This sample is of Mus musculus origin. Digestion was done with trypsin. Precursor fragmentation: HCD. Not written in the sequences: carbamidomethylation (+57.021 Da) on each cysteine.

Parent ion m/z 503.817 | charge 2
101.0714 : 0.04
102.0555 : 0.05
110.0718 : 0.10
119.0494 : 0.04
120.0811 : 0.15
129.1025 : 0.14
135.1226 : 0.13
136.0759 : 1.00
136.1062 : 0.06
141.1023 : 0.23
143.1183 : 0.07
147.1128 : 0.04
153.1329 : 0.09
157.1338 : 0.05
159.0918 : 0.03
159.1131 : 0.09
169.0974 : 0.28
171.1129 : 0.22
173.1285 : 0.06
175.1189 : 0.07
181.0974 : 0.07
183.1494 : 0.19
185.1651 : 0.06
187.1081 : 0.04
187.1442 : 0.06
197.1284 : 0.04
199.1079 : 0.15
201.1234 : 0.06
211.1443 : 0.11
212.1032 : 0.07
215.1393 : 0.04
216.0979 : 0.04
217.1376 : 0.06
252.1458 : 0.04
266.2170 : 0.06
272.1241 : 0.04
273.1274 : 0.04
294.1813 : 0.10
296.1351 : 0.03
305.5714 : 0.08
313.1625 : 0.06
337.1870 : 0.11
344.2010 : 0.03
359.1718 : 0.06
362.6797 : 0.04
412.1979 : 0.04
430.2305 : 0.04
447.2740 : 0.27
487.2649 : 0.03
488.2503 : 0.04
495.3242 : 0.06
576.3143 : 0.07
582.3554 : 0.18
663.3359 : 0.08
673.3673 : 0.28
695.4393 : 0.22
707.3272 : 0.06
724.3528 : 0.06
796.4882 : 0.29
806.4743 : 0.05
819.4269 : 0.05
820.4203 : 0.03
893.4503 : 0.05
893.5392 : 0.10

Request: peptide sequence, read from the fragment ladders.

The neutral mass of the precursor (m/z 503.817, 2+) is 1005.619 Da.

y series read C-terminus first; origin at water plus a proton (19.018):
y1 153.1329: +134.1151 = K(+6.02)
y2 266.2170: +113.0841 = L/I
y4 495.3242: +229.1072 = possibly Q + T (order not shown)
y5 582.3554: +87.0312 = S
y6 695.4393: +113.0839 = L/I
y7 796.4882: +101.0489 = T
y8 893.5392: +97.0510 = P
From the final y ion to the whole peptide (MH+): 113.09 = L/I

That gives LPTLS(229.1072 Da)LK(+6.02); these steps do not settle the rest. Each L may be isoleucine.

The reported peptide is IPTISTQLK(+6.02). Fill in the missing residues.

- TQ: calculated 229.106, observed 229.1072
Peptide mass: 1005.617 Da (calculated).

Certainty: secure, 99%
Fragment annotation: imm(Q) at 101.0714 | y1-18 at 135.1226 | y1-17 at 136.1062 | y1 at 153.1329 | a2 at 183.1494 | b2 at 211.1443 | y2 at 266.2170 | b3-18 at 294.1813 | internal-ISTQ at 430.2305 | y8^2 at 447.2740 | y4 at 495.3242 | y5 at 582.3554 | y6 at 695.4393 | y7 at 796.4882 | y8 at 893.5392